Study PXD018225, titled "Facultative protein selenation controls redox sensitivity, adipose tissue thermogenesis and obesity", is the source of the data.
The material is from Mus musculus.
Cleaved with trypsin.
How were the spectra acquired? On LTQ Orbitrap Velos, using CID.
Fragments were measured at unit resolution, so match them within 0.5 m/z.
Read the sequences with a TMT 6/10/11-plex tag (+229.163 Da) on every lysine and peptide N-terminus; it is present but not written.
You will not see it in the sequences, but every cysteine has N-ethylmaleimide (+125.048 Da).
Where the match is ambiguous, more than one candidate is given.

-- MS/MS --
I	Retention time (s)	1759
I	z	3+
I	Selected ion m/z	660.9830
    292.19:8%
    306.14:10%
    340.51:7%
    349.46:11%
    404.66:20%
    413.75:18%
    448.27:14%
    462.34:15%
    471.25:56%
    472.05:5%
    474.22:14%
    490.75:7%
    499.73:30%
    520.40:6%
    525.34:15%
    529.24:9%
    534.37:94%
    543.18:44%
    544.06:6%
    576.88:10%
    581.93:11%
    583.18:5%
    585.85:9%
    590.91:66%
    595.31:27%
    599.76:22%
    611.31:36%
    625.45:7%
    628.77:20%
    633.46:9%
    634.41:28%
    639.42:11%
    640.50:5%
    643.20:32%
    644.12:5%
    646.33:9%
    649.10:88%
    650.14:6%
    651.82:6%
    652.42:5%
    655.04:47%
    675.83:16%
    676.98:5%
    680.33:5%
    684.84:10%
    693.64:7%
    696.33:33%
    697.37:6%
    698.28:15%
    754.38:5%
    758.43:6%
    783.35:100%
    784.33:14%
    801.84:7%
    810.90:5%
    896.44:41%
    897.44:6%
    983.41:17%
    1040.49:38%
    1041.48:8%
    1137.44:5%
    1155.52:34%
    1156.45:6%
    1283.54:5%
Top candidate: EDHSQDGSLSTFSWR [0.99]
Modified residues: only the fixed ones
Chemical formula: C82[13C]4H126N23[15N]O30
Mass error: +4.8 ppm
Share of listed intensity explained: 74%
Bond coverage: 12 of 14
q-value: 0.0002
From protein: Chondroitin sulfate proteoglycan 4 (Cspg4, Q8VHY0)
Residues: 1414-1428
Taxon: Mus musculus
Stretches of unproven order: E1-D2, W14-R15
Fragment matches:
mz,ion
306.14,b3++
413.75,b5++
448.27,y3
471.25,b6++
474.22,b2
490.75,b7-H2O++
499.73,b7++
534.37,b8-H2O++
543.18,b8++
583.18,a3
590.91,b9-H2O++
595.31,y4
599.76,b9++
611.31,b3
633.46,y11-H2O++
634.41,b10-H2O++
643.20,b10++
655.04,precursor-H2O+++
680.33,b4-H2O
684.84,b11-H2O++
696.33,y5
697.37,y5 iso1
698.28,b4
754.38,y13++
758.43,b12-H2O++
783.35,y6
784.33,y6 iso1
801.84,b13-H2O++
810.90,b13++
896.44,y7
897.44,y7 iso1
983.41,y8
1040.49,y9
1041.48,y9 iso1
1155.52,y10
1156.45,y10 iso1
1283.54,y11